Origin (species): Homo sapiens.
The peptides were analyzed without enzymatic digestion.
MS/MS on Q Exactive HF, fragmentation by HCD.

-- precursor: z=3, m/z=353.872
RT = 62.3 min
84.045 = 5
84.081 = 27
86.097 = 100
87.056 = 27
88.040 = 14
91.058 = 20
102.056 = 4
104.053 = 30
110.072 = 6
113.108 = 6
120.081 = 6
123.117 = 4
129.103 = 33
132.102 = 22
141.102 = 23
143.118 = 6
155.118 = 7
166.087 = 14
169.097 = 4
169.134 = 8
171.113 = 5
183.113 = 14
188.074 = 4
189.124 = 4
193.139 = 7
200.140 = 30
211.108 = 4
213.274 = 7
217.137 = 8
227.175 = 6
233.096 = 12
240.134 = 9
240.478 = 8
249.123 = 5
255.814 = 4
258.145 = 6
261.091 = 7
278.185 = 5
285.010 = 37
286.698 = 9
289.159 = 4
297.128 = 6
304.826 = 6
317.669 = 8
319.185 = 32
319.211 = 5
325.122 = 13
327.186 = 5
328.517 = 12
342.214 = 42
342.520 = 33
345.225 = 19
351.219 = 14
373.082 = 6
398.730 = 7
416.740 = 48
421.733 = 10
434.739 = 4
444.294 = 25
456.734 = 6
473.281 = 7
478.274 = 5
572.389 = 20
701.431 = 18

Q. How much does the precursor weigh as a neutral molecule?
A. Taking the proton mass 1.00728 off the m/z and then multiplying by 3 gives 1058.594 Da.

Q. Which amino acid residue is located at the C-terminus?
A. L/I, that is, leucine or isoleucine.

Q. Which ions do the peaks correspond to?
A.
ion	m/z
y1 +L	132.102
y2 +G	189.124
y3 +R	345.225
y4 +V	444.294
y5 +K	572.389
y5++	286.698
y6 +E	701.431
y6++	351.219
y7++ +M	416.740
y8++ +L	473.281
y2-H2O	171.113
y5-NH3++	278.185
y6-H2O++	342.214
b2-NH3	211.108
a1	87.056
a2	200.140
int(ME-CO)	233.096
int(EK-H2O)	240.134
int(EK)	258.145
int(ME)	261.091
imm E-H2O	84.045
imm K-NH3	84.081
imm L/I	86.097
imm E	102.056
imm M	104.053

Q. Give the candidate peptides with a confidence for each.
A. NLMEKVRGL [very high]

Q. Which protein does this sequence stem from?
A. Protein lin-52 homolog (LIN52, Q52LA3), residues 79 to 87.